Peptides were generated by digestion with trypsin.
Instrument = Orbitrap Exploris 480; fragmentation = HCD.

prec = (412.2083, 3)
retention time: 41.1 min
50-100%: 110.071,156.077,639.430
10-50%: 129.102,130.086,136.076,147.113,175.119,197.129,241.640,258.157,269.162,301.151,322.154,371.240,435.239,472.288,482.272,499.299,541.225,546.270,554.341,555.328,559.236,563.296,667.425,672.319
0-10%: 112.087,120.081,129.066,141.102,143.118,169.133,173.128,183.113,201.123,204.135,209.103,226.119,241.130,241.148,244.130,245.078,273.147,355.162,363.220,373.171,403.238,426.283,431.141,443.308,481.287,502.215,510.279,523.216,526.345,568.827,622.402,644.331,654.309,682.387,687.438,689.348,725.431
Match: KDEEGLQIM(ox)R
Posterior probability: 99%
Modified residues: oxidation on M9
Elemental formula: C50H87N15O19S
Theoretical neutral mass: 1233.6023 Da
Error: +0.6 ppm
Backbone bonds with an ion: 8 of 9
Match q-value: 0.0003
Measured neutral mass: 1233.603 Da
Order not shown by the fragments: K1-D2
Peak annotations: 112.087 imm. R-NH3; 175.119 y1; 226.119 b2-H2O; 244.130 b2; 258.157 y2-CH4SO; 322.154 y2; 355.162 b3-H2O; 371.240 y3-CH4SO; 373.171 b3; 431.141 DEEG internal; 435.239 y3; 499.299 y4-CH4SO; 502.215 b4; 541.225 b5-H2O; 546.270 y4-NH3; 559.236 b5; 563.296 y4; 654.309 b6-H2O; 672.319 b6